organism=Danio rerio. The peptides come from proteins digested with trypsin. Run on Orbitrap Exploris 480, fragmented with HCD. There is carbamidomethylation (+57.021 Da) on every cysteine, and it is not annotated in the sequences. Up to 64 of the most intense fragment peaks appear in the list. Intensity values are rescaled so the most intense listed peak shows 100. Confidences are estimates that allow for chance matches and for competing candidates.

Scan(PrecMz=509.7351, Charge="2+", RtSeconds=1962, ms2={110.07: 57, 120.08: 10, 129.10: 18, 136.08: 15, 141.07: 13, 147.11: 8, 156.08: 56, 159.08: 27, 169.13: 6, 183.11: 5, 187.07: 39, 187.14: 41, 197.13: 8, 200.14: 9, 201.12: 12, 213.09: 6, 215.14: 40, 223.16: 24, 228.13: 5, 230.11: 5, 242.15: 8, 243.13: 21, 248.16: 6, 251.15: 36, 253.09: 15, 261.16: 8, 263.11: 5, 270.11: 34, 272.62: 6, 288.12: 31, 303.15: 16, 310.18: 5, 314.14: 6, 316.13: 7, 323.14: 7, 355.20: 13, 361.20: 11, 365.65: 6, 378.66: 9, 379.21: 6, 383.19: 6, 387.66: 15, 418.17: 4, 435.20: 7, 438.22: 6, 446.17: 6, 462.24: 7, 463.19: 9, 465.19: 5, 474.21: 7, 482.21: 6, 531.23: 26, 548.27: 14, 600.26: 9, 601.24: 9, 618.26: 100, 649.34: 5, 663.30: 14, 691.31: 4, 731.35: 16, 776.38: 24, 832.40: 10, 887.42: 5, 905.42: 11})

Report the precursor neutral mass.
1017.456 Da, the result of (m/z minus 1.00728) times 2.

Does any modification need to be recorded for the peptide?
No, nothing to report.

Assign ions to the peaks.
156.08 (y1), 303.15 (y2), 474.21 (y4), 531.23 (y5), 618.26 (y6), 731.35 (y7), 832.40 (y8), 187.07 (b2), 288.12 (b3), 600.26 (y6-H2O), 601.24 (y6-NH3), 270.11 (b3-H2O), 383.19 (b4-H2O), 159.08 (a2), 183.11 (internal IS-H2O), 187.14 (internal TI-CO), 197.13 (internal TI-H2O), 201.12 (internal IS), 215.14 (internal TI), 316.13 (internal SGGN), 110.07 (Imm-H), 120.08 (Imm-F)

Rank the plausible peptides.
GETISGGNFH
ID confidence: 99%
Not ruled out: none found

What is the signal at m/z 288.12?
The signal at m/z 288.12 corresponds to b3, namely the first 3 residues (GET), charge 1+.

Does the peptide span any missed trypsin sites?
None present.